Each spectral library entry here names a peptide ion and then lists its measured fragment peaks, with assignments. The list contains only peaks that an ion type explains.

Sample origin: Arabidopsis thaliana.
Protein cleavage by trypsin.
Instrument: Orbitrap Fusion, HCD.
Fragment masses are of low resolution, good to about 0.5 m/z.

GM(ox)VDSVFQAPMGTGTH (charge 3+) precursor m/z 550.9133
> 276.2 [34.7] a3
> 314.2 [11.7] y3
> 350.8 [66.0] y7^2
> 415.2 [10.2] y4
> 419.2 [13.4] b4
> 454.2 [10.5] y5-H2O
> 472.2 [37.5] y5
> 473.1 [14.2] y5 M+1
> 506.1 [12.5] b5
> 577.3 [10.2] a6
> 587.3 [17.3] b6-H2O
> 603.3 [41.8] y6
> 604.3 [10.4] y6 M+1
> 605.4 [80.7] b6
> 606.4 [22.5] b6 M+1
> 682.3 [18.4] y7-H2O
> 700.4 [100.0] y7
> 701.4 [41.5] y7 M+1
> 752.3 [9.9] b7
> 771.3 [27.4] y8
> 772.3 [12.9] y8 M+1
> 899.4 [13.8] y9
Probability correct: 99%

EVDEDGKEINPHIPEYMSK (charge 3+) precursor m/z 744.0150
> 201.1 [49.0] a2
> 211.1 [12.0] b2-H2O
> 216.1 [6.4] y2-H2O
> 229.1 [10.5] b2
> 234.1 [23.2] y2
> 326.1 [12.7] b3-H2O
> 365.2 [7.5] y3
> 502.9 [10.0] y8^2
> 528.2 [11.5] y4
> 551.3 [11.6] y9^2
> 586.8 [7.5] y15^3
> 608.3 [7.4] y10^2
> 657.3 [5.7] y5
> 673.5 [22.3] b12-H2O^2
> 682.3 [16.7] b12^2
> 701.3 [7.7] y18^3
> 729.7 [18.5] y12^2
> 736.3 [6.3] y6-H2O
> 738.3 [83.1] precursor-H2O^3
> 754.4 [100.0] y6
> 755.4 [44.9] y6 M+1
> 822.4 [13.1] y14^2
> 852.1 [8.8] b15^2
> 867.4 [22.1] y7
> 868.4 [14.9] y7 M+1
> 879.7 [18.8] y15^2
> 884.4 [9.6] b8-H2O
> 902.4 [11.5] b8
> 944.2 [8.2] y16^2
> 1001.8 [33.0] y17^2
> 1004.5 [12.4] y8
> 1101.6 [11.3] y9
> 1102.6 [7.8] y9 M+1
> 1112.5 [6.0] b10-NH3
> 1129.4 [9.0] b10
Probability correct: 99%

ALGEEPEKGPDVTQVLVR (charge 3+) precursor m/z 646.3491
> 242.2 [8.3] b3
> 387.2 [5.2] y3
> 486.3 [9.1] y4
> 606.4 [3.9] y11^2
> 614.4 [7.9] y5
> 715.4 [17.0] y6
> 716.5 [8.3] y6 M+1
> 719.4 [26.1] y13^2
> 774.8 [8.8] y14-H2O^2
> 784.1 [13.4] y14^2
> 814.6 [6.0] y7
> 815.5 [3.7] y7 M+1
> 877.4 [100.0] y16^2
> 1026.5 [10.7] y9
> 1083.6 [37.5] y10
> 1211.8 [5.3] y11
> 1212.6 [3.2] y11 M+1
Probability correct: 99%

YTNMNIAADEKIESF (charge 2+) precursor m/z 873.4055
> 237.2 [43.9] a2
> 253.1 [59.8] y2
> 265.1 [51.7] b2
> 361.2 [53.2] b3-H2O
> 379.2 [86.4] b3
> 434.2 [29.1] y7^2
> 510.2 [20.9] b4
> 607.3 [43.5] b5-NH3
> 623.3 [34.7] y5
> 624.3 [34.9] b5
> 720.3 [24.3] b6-NH3
> 737.4 [54.4] b6
> 741.4 [34.3] y13^2
> 752.3 [27.9] y6
> 867.4 [38.0] y7
> 938.5 [60.9] y8
> 1009.5 [100.0] y9
> 1010.4 [31.2] y9 M+1
> 1123.5 [22.4] b10
> 1236.6 [22.0] y11
Probability correct: 99%